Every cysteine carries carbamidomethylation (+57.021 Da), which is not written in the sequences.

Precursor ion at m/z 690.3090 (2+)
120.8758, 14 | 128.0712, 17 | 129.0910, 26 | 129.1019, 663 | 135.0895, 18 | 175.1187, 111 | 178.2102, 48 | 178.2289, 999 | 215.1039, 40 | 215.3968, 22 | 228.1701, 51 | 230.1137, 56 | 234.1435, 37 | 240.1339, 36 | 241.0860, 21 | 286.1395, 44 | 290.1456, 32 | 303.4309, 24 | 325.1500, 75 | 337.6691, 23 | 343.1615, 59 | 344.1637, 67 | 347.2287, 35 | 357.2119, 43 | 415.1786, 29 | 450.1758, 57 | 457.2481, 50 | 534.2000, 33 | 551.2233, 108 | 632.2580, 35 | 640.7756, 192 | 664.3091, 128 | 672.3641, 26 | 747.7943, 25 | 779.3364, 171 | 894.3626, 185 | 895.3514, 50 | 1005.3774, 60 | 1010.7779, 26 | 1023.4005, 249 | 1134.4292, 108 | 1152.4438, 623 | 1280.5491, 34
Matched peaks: y1+ +R (175.1187), y2+ +D (290.1456), y3+ +C (450.1758), y4+ +T (551.2233), y5+ +I (664.3091), y6+ +D (779.3364), y7+ +D (894.3626), y8+ +E (1023.4005), y9+ +E (1152.4438), y10+ +K (1280.5491), y10++ (640.7756), b2+ +VK (228.1701), b3+ +E (357.2119), y4-NH3+ (534.2000), y9-H2O+ (1134.4292), y10-NH3++ (632.2580)
Top candidate: VKEEDDITCDR (confident)
Modifications: only the fixed ones
Molecular formula: C54H90N16O24S
Theoretical neutral mass: 1378.6035 Da
Precursor mass error: -0.0 ppm
Matched intensity: 45%
Bond coverage: 10 of 10
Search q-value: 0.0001
Residues the ladder does not order: none

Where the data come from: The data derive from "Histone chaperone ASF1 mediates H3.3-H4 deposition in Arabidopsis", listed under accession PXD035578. The sample comes from Arabidopsis thaliana. Recorded for this sample: strain: Col-0; method: IP-MS, 140 min gradient, Orbitrap. Digestion of the proteins employed trypsin. The data were collected using HCD fragmentation.